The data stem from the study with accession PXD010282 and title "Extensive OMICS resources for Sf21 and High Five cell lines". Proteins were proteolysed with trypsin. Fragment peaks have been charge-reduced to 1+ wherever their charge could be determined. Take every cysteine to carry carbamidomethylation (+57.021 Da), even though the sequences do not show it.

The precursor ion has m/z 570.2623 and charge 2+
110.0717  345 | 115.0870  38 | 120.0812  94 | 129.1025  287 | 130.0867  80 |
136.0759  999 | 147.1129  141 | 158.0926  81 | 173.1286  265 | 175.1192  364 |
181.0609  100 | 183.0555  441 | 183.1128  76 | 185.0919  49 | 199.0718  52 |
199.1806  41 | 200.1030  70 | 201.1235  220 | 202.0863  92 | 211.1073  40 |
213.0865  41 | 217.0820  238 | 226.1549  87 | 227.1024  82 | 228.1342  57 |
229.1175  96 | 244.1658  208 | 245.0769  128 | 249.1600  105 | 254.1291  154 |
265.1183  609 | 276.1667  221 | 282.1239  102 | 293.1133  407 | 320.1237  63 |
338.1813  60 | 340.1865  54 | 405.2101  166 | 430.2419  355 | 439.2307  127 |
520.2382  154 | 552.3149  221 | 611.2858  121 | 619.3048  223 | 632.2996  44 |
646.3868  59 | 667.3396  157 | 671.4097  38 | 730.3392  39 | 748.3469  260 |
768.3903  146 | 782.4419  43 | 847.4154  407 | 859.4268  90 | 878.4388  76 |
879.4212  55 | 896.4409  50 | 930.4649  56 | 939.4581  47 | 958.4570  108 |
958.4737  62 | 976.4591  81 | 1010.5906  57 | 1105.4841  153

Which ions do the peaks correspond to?
136.0759 imm. Y
265.1183 a2+
847.4154 y7+
293.1133 b2+
175.1192 y1+
748.3469 y6+
217.0820 int. DE-CO
619.3048 y5+
276.1667 y2+
201.1235 int. EV-CO
405.2101 y3+
520.2382 y4+
245.0769 int. DE
958.4570 y8-H2O+
229.1175 int. EV
976.4591 y8+
158.0926 y1-NH3+
211.1073 int. EV-H2O
730.3392 y6-H2O+

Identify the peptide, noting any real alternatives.
#1 YEVEVDETR, probability 99%

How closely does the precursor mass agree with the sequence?
Since the calculated m/z is 570.2644, the error works out to -3.7 ppm.

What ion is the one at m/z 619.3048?
The peak at m/z 619.3048 is y5+: the last 5 residues (VDETR), charge 1+.